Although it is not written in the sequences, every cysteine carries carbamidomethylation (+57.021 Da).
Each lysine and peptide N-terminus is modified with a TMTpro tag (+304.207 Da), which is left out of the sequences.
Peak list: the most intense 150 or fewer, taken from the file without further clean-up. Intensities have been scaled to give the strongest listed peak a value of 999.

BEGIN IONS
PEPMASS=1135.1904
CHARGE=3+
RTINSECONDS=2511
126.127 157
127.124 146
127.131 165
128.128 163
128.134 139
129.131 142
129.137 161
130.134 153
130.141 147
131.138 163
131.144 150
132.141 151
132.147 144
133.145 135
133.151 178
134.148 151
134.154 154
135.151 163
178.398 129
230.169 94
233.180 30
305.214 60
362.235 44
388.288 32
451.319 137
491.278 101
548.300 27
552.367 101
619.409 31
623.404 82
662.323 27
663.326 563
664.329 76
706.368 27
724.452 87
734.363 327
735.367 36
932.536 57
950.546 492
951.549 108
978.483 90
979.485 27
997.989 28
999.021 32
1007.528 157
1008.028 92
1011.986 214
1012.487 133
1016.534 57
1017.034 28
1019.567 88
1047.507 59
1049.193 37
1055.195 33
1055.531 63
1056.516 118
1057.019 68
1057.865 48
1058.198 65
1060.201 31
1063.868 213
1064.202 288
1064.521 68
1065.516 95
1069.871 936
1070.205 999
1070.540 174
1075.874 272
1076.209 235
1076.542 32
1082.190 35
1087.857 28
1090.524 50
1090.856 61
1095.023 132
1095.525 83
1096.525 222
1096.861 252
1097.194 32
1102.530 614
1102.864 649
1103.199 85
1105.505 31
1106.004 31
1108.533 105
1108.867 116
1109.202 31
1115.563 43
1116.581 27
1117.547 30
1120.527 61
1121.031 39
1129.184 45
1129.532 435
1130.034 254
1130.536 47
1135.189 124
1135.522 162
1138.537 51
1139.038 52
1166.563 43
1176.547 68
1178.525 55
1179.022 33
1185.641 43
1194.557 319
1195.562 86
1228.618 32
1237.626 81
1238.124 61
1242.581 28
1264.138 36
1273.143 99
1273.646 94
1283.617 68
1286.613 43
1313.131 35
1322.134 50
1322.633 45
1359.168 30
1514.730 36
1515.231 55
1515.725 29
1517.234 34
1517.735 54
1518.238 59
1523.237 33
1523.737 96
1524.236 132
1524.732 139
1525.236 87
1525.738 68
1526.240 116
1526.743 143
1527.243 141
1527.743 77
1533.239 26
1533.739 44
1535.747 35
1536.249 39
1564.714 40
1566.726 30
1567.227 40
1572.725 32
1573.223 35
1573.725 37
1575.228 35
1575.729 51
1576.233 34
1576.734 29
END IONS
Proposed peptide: GEGDAPFSEPGTTSTQRPS(ph)S(ph)PETATK 50%; GEGDAPFSEPGTTS(ph)TQRPSS(ph)PETATK 20%; GEGDAPFSEPGT(ph)TSTQRPSS(ph)PETATK 10%; GEGDAPFSEPGTT(ph)STQRPSS(ph)PETATK 10%
Protein match: Serine/arginine repetitive matrix protein 2 (SRRM2, Q9UQ35)
Precursor neutral mass: 3402.549 Da
Matched peaks (top candidate): 126.127 reporter ion, 127.124 reporter ion, 127.131 reporter ion, 128.128 reporter ion, 128.134 reporter ion, 129.131 reporter ion, 129.137 reporter ion, 130.134 reporter ion, 130.141 reporter ion, 131.138 reporter ion, 131.144 reporter ion, 132.141 reporter ion, 132.147 reporter ion, 133.145 reporter ion, 133.151 reporter ion, 134.148 reporter ion, 134.154 reporter ion, 135.151 reporter ion, 305.214 whole tag, 362.235 b1, 451.319 y1, 491.278 b2, 548.300 b3, 552.367 y2, 623.404 y3, 663.326 b4, 664.329 b4 13C, 706.368 a5, 724.452 y4, 734.363 b5, 735.367 b5 13C, 932.536 y6-H2O, 950.546 y6, 951.549 y6 13C, 978.483 b7, 979.485 b7 13C, 1011.986 b17^2+, 1012.487 b17^2+ 13C, 1019.567 y7-H3PO4, 1047.507 b8-H2O, 1056.516 y17-H3PO4^2+, 1057.019 y17-H3PO4^2+ 13C, 1065.516 b8, 1095.023 b19-H3PO4^2+, 1095.525 b19-H3PO4^2+ 13C, 1102.530 precursor-H3PO4^3+, 1102.864 precursor-H3PO4^3+ 13C, 1103.199 precursor-H3PO4^3+ 13C2, 1105.505 y17^2+, 1106.004 y17^2+ 13C, 1117.547 y7, 1129.184 precursor-H2O^3+, 1135.189 precursor^3+, 1135.522 precursor^3+ 13C, 1166.563 a9, 1176.547 b9-H2O, 1178.525 b20-H3PO4^2+, 1179.022 b20-H3PO4^2+ 13C, 1194.557 b9, 1195.562 b9 13C, 1283.617 y9-H3PO4, 1286.613 y21-H3PO4^2+, 1322.134 y22-H3PO4^2+, 1322.633 y22-H3PO4^2+ 13C

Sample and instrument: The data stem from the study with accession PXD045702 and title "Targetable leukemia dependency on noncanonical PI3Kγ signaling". The biological material was derived from Homo sapiens. The sample: extract: phosphopeptide enrichment (Fe-NTA). Peptides were produced with trypsin as the protease. Note that the data were acquired on Orbitrap Fusion Lumos with HCD fragmentation.